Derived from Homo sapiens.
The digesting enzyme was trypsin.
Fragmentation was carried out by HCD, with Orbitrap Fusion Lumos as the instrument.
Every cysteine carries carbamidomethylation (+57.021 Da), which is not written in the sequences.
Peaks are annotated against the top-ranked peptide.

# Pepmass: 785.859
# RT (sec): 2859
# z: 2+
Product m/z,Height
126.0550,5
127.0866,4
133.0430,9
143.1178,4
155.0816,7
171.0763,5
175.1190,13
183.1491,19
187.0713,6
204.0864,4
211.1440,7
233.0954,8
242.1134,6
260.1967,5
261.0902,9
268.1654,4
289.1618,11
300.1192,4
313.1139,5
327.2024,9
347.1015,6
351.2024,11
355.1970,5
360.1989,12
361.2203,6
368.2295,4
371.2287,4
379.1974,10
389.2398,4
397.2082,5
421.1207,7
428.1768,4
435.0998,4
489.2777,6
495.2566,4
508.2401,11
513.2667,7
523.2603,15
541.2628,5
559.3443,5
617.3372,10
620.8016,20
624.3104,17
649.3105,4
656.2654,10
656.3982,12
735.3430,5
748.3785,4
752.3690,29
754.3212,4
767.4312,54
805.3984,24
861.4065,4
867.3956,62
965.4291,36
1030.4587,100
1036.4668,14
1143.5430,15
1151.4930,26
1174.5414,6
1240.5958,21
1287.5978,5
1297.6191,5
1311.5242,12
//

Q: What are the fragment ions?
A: y1 (175.1190), y3 (289.1618), y4 (360.1989), y5 (523.2603), y6 (624.3104), y7 (752.3690), y8 (867.3956), y9 (1030.4587), y10 (1143.5430), y11 (1240.5958), y11++ (620.8016), y12 (1297.6191), y12++ (649.3105), b2 (187.0713), b5 (428.1768), b6 (541.2628), y7-NH3 (735.3430), b4-H2O (313.1139), a6 (513.2667), internal-GP-CO (127.0866), internal-GP (155.0816), internal-PI-CO (183.1491), internal-PI (211.1440), internal-SGP (242.1134), internal-GPI (268.1654), internal-SGPI (355.1970)

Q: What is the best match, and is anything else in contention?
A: ADSGPIYDQTYAGGR
Reliability: 0.99

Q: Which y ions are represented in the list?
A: y1, y3, y4, y5, y6, y7, y8, y9, y10, y11 and y12.